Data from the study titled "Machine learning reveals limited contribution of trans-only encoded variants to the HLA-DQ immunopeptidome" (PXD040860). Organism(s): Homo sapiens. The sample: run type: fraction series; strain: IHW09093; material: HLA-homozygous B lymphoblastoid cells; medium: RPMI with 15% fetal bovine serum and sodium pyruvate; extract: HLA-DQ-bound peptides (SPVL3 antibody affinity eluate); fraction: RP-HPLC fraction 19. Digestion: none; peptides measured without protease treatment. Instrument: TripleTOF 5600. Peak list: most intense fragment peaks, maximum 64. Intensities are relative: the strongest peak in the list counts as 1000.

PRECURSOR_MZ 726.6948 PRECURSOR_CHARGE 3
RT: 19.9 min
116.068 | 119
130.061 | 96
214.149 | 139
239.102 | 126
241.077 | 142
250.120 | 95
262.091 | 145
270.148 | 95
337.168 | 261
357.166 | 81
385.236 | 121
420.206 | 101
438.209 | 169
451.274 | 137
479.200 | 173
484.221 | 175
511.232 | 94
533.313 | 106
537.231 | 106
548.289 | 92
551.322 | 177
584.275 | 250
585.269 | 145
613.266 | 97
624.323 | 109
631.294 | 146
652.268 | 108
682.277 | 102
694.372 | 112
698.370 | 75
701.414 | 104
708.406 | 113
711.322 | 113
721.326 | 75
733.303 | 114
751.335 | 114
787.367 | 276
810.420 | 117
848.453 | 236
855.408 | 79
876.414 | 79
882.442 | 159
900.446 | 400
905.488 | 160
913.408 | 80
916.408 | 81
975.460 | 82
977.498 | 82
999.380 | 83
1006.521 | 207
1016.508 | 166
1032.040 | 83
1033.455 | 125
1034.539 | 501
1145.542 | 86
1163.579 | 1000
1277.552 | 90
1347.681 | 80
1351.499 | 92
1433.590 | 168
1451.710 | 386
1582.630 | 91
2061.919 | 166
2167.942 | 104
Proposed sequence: LPAPATPAEGEEPSTSGTQQLP - 90%
Error: +6.3 ppm; Bond coverage: 7 of 21; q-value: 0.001; Protein match: NEDD4-like E3 ubiquitin-protein ligase WWP2 (WWP2, O00308); Position in protein: 272-293
Assigned peaks:
| m/z | ion |
|---|---|
| 116.068 | y_1 |
| 551.322 | b_6 |
| 848.453 | b_9 |
| 905.488 | b_10 |
| 1034.539 | b_11 |
| 1163.579 | b_12 |
| 1347.681 | b_14 |
| 900.446 | y_9-H2O |
| 533.313 | b_6-H2O |
| 701.414 | b_8-H2O |
| 1016.508 | b_11-H2O |
| 1145.542 | b_12-H2O |
| 270.148 | internal-PAT |
| 613.266 | internal-PAEGEE |